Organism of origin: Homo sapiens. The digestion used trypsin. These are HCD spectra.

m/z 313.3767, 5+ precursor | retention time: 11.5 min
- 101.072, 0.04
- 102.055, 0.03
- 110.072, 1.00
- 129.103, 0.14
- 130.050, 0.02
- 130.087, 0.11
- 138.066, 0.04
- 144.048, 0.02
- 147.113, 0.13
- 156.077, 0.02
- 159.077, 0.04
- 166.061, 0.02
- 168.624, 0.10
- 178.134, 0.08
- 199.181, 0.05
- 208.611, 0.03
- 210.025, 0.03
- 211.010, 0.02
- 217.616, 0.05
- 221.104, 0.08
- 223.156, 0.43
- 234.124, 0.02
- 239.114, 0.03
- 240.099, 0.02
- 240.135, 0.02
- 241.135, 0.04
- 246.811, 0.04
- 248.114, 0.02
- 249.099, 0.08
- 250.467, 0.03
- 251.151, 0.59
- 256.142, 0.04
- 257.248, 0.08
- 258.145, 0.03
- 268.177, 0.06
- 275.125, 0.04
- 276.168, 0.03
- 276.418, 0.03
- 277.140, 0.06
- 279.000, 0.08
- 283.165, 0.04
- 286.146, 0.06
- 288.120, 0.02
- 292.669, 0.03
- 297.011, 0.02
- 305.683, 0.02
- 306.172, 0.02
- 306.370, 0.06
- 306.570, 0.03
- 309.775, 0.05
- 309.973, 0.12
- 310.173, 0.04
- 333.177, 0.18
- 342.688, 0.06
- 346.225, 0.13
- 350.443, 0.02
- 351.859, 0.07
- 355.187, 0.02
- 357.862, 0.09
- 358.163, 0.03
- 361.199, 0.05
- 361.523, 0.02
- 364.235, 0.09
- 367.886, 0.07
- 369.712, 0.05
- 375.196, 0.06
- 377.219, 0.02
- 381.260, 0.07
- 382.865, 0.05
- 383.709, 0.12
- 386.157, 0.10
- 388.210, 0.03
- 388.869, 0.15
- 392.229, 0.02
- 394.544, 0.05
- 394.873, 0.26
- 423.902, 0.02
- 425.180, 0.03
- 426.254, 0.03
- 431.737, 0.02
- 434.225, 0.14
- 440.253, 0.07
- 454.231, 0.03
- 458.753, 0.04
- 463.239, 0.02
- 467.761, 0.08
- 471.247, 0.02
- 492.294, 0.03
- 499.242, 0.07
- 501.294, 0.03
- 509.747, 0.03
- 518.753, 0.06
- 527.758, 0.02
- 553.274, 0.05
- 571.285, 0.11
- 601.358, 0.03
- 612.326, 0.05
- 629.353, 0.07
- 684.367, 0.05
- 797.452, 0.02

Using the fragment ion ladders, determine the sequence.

At charge 5+, a precursor m/z of 313.3767 gives a neutral mass of 1561.847 Da.

y series, reading in from the C-terminus, initial value water plus a proton (19.018):
y1 147.113: +128.095 = K
y? 333.177: +186.064 = perhaps W, or A + D, or E + G (order unknown)
y? 434.225: +101.048 = T
y? 571.285: +137.060 = H
y? 684.367: +113.082 = L/I
y? 797.452: +113.085 = L/I
Gap between the last y ion and the whole peptide (MH+): 765.40 = unidentified residues

For the b series, read from the N-terminus and start from a proton (1.007):
b2 251.151: +250.144 = perhaps H + L/I (order unknown)
b3 364.235: +113.084 = L/I
b4 492.294: +128.059 = Q
b5 629.353: +137.059 = H

The complement of y 797.452 lies 137.06 from b 629.353: H

That gives (250.144 Da)LQHHLLHT(186.064 Da)K; these steps do not settle the rest. Read L as L or I.

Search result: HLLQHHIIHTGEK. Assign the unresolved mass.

HL accounts for the 250.144 gap (calc. 250.143).
GE accounts for the 186.064 gap (calc. 186.064).
Total: 1561.848 Da calculated, 1561.847 Da from the precursor.

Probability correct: 99%
Fragment ions: 147.113 y1 +K, 333.177 y3 +GE, 434.225 y4 +T, 217.616 y4 2+, 571.285 y5 +H, 286.146 y5 2+, 684.367 y6 +I, 342.688 y6 2+, 797.452 y7 +I, 467.761 y8 2+ +H, 357.862 y9 3+ +H, 251.151 b2 +HL, 364.235 b3 +L, 492.294 b4 +Q, 629.353 b5 +H, 383.709 b6 2+ +H, 256.142 b6 3+, 440.253 b7 2+ +I, 377.219 b9 3+ +IH, 129.103 y1-H2O, 130.087 y1-NH3, 258.145 y2-H2O, 208.611 y4-H2O 2+, 553.274 y5-H2O, 277.140 y5-H2O 2+, 458.753 y8-H2O 2+, 346.225 b3-H2O, 612.326 b5-NH3, 306.172 b5-H2O 2+, 375.196 b6-NH3 2+, 431.737 b7-NH3 2+, 223.156 a2, 601.358 a5, 309.775 p-H2O 5+, 309.973 p-NH3 5+, 159.077 TG internal, 221.104 HT-H2O internal, 239.114 HT internal, 275.125 HH internal, 288.120 TGE internal, 388.210 HHI internal, 425.180 HTGE internal, 501.294 HHII internal, 101.072 imm(Q), 102.055 imm(E), 110.072 imm(H), 310.173 p-NH3 5+ 13C